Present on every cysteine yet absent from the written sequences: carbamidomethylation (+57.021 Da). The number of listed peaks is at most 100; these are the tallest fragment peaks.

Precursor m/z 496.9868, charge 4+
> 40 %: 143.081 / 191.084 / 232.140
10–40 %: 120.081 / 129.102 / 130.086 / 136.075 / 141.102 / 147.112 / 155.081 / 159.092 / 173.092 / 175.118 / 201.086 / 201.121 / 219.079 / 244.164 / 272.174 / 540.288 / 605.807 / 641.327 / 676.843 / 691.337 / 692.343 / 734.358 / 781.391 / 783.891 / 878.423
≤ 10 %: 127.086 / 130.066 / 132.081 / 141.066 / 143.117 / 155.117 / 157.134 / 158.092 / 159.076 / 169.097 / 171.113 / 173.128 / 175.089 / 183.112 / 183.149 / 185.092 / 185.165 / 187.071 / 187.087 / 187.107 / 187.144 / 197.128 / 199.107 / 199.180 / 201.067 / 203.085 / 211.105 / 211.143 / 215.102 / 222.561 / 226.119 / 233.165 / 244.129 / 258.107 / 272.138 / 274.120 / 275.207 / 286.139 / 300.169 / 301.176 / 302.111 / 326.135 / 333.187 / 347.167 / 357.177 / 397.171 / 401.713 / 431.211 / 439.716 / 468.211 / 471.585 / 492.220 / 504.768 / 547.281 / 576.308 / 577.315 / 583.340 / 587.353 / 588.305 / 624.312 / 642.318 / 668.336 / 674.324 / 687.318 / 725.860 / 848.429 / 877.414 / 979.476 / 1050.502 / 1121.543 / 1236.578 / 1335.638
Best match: SMAEVDAAMAARPHSIDGR (confidence 99%)
Elemental formula: C80H133N27O28S2
Monoisotopic mass: 1983.9255 Da
Precursor mass error: -3.7 ppm
Protein match: Heterogeneous nuclear ribonucleoproteins A2/B1 (Hnrnpa2b1, O88569)
Position in protein: 71-89
Neutral mass: 1983.918 Da
Peptide ends: one end was not made by the enzyme
Fragment ions:
- y(1)-NH3, 158.09
- y(1), 175.12
- a(2), 191.08
- b(2)-H2O, 201.07
- b(2), 219.08
- y(2), 232.14
- int. DAA, 258.11
- int. AAM, 274.12
- int. VDA, 286.14
- y(3), 347.17
- int. VDAA, 357.18
- y(9)++, 504.77
- y(10)++, 540.29
- y(5), 547.28
- y(11)++, 605.81
- y(12)++, 641.33
- y(13)-NH3++, 668.34
- y(13)++, 676.84
- y(14)++, 734.36
- y(7), 781.39
- y(15)++, 783.89

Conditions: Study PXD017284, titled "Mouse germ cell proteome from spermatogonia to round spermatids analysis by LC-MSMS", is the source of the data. The biological material was derived from Mus musculus. Experimental condition: material: male germ cells; fraction: fraction 4. Protease for the digest: trypsin. Spectra were acquired by HCD fragmentation; the instrument was Q Exactive HF.